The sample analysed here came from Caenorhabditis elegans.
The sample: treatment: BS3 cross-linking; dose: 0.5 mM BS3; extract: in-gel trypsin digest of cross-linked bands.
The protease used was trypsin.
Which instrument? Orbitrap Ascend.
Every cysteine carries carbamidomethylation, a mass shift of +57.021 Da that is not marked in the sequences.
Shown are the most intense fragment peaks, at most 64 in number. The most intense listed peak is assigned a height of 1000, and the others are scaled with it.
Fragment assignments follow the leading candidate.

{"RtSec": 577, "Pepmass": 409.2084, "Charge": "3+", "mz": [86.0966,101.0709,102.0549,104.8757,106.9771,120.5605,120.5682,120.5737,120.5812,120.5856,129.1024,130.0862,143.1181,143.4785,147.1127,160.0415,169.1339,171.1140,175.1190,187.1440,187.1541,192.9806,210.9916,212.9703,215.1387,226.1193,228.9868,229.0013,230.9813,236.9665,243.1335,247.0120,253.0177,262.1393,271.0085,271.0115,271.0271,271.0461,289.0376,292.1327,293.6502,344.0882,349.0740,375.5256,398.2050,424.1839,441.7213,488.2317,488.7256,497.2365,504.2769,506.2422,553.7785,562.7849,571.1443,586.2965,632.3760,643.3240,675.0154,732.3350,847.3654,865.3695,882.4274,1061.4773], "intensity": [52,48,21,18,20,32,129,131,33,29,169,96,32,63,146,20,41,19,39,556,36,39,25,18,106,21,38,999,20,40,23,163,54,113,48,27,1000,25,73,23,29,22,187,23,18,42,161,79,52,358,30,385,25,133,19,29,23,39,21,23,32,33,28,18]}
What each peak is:
y1	147.1127
y2	262.1393
y4	504.2769
y5	632.3760
y6^2	398.2050
y7	882.4274
y7^2	441.7213
y8^2	506.2422
y9^2	562.7849
y9^3	375.5256
b2	215.1387
y1-18	129.1024
y1-17	130.0862
y8-18^2	497.2365
y9-18^2	553.7785
a2	187.1440
imm L/I	86.0966
imm E	102.0549
First choice: TLESM[Dioxidation]KNKDK
Match probability: 90%
PTMs: dioxidation on M5; Species: Caenorhabditis elegans; Observed mass: 1224.603 Da